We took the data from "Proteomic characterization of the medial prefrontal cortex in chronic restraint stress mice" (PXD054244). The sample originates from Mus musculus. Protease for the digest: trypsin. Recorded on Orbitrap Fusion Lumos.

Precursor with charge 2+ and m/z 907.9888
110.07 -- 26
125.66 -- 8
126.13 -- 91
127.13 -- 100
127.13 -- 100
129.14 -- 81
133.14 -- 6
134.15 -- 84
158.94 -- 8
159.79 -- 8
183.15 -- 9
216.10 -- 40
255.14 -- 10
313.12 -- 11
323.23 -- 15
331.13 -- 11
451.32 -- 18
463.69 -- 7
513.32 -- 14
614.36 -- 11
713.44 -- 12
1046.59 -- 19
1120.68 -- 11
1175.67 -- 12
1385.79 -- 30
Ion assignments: 216.10 -> b2, 313.12 -> b3-H2O, 331.13 -> b3, 513.32 -> y4, 614.36 -> y5, 713.44 -> y6, 1046.59 -> y9, 1175.67 -> y10, 1385.79 -> y12
Plausible peptides:
1. NTDVPLEGYLVTPIQR [0.90]
PTMs: none
Monoisotopic mass: 1813.9574 Da
Mass error: +3.1 ppm
Cleavages seen: 8 of 15
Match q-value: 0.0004
Taxon: Mus musculus
Precursor neutral mass: 1813.963 Da
Residues whose order the peaks leave open: N1-T2, P5-L6, G8-L10, P13-R16